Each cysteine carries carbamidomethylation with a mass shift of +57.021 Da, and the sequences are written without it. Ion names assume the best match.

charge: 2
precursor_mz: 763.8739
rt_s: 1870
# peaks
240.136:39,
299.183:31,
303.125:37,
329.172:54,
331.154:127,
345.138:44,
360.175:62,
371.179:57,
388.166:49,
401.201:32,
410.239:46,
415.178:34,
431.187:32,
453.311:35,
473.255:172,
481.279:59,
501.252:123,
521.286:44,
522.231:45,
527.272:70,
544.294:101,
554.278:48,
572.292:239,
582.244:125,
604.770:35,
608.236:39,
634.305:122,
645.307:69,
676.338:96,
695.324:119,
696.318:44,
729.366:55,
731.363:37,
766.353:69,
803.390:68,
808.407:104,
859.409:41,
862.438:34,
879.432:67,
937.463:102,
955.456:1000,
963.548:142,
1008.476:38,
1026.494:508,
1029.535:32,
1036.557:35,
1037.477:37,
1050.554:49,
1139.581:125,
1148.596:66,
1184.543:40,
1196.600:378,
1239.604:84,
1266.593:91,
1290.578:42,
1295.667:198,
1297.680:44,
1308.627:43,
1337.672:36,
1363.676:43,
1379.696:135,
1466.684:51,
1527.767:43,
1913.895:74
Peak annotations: 729.366 [y6], 955.456 [y8], 1026.494 [y9], 1139.581 [y10], 1196.600 [y11], 1295.667 [y12], 388.166 [b4], 501.252 [b5], 572.292 [b6], 1266.593 [b12], 1379.696 [b13], 1008.476 [y9-H2O], 554.278 [b6-H2O], 473.255 [a5], 544.294 [a6], 695.324 [internal-PESHML]
Candidate: ACVGLAPESHMLLE
Confidence: high
PTMs: only the fixed ones; Formula: C65H107N17O21S2; Error: +4.2 ppm; Explained intensity: 55%; Precursor neutral mass: 1525.733 Da; Order not fixed by the main ion series: A1-C2, P7-E8, S9-L12

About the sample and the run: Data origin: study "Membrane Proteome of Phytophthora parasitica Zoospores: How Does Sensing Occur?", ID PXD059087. The sample was taken from Phytophthora nicotianae. Flagella and cell bodies separated, membrane proteins enriched (Mem-PER kit), SDS-PAGE gel bands trypsin-digested, C18 desalted; nanoElute C18 Aurora column, timsTOF Pro, positive DDA-PASEF, PEAKS label-free quantification. Conditions of this sample: material: zoospore flagella membrane fraction; time: zoospore stage; medium: V8 liquid medium, then 2% water agar for 7 days, zoospores released in water; extract: membrane-enriched (Mem-PER), SDS-PAGE gel band in-gel tryptic digest. Protease for the digest: trypsin. Instrument = timsTOF Pro.